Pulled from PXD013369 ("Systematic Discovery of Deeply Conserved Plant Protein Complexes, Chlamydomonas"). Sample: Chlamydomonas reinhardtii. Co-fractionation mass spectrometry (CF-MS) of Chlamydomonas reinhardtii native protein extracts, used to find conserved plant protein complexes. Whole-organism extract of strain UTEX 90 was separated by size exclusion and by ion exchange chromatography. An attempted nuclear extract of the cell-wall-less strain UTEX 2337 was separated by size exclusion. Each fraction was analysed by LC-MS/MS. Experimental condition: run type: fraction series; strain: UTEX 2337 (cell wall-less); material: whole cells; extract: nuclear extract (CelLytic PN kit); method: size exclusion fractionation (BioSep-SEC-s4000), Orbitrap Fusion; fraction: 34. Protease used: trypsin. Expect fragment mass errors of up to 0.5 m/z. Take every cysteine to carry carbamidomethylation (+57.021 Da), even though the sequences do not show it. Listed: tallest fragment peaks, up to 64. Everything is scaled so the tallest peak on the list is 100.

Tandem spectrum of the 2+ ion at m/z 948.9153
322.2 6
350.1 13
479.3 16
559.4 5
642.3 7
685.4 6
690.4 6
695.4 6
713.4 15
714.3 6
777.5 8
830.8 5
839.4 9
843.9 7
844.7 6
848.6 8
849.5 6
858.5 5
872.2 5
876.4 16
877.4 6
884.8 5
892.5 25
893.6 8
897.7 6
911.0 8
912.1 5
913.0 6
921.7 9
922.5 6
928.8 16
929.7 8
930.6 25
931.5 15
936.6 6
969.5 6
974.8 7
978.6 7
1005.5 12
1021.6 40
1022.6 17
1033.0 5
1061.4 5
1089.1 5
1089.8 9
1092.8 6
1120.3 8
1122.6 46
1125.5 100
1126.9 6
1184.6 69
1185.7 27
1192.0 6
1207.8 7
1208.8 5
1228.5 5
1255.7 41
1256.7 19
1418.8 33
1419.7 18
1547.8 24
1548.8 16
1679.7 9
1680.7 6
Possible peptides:
#1 YWEYAYEDSMDLIAK (99%)
Mods: none
Elemental formula: C88H121N17O28S
Calculated mass: 1895.8288 Da
Mass error: -6.7 ppm
Protein: Citrate synthase (CHLRE_12g514750v5, A8JHC9)
Location: 198-212
Taxon: Chlamydomonas reinhardtii
Observed mass: 1895.816 Da
Order not fixed by the main ion series: Y1-W2, D11-I13, A14-K15
Peak annotations:
mz,ion
322.2,a2
350.1,b2
479.3,b3
559.4,y5
642.3,b4
685.4,a5
690.4,y6
695.4,b5-H2O
713.4,b5
714.3,b5 M+1
777.5,y7
858.5,b6-H2O
876.4,b6
877.4,b6 M+1
892.5,y8
893.6,y8 M+1
1005.5,b7
1021.6,y9
1022.6,y9 M+1
1184.6,y10
1185.7,y10 M+1
1255.7,y11
1256.7,y11 M+1
1418.8,y12
1419.7,y12 M+1
1547.8,y13
1548.8,y13 M+1
1679.7,b13
1680.7,b13 M+1